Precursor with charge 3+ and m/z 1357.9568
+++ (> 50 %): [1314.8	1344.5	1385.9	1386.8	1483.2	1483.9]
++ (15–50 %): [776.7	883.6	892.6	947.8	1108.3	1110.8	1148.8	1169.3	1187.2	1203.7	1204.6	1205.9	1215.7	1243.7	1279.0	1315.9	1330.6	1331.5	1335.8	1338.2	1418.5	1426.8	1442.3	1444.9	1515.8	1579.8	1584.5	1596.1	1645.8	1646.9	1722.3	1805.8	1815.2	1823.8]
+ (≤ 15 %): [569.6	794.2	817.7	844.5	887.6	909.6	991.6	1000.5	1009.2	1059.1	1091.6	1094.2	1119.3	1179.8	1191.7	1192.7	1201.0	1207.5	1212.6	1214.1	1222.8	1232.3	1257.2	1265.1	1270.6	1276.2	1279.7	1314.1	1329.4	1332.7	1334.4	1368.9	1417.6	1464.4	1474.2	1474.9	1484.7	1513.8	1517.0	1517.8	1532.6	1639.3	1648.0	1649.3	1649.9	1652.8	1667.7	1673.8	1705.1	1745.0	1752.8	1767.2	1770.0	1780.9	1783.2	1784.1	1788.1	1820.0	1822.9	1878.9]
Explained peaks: y8 at 883.6, y19^2 at 1094.2, b9 at 1108.3, b20^2 at 1214.1, b21^2 at 1279.0, y23^2 at 1314.8, b22^2 at 1344.5, y13 at 1385.9, y13+i at 1386.8, b12 at 1444.9, b26^2 or a13 at 1513.8, y15 at 1645.8, y15+i at 1646.9, y30^2 at 1722.3, y32^2 at 1822.9
Peptide call: TYYSDFESDIK[Label:13C(6)15N(2)]SPNTEIYQHEMPGGQYSNLSQQAK[Label:13C(6)15N(2)]
Probability correct: 0.90
Elemental formula: C165[13C]12H259N41[15N]4O63S
Precursor error: +0.9 ppm
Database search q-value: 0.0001
From protein: Pyruvate carboxylase (pycA, A0A0H3JRU9)
Position in protein: 813-847
Species: Staphylococcus aureus
Neutral mass: 4070.849 Da

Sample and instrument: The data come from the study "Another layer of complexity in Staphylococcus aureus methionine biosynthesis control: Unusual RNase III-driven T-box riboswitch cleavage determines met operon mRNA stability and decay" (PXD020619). This one is from Staphylococcus aureus subsp. aureus str. Newman. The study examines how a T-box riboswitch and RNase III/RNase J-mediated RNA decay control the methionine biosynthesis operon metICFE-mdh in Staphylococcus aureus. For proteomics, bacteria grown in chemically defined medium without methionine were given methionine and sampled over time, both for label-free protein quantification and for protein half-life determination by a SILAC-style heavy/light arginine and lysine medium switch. Proteins were proteolysed with trypsin. Peptide fragmentation: CID. Fragment tolerance: 0.5 m/z.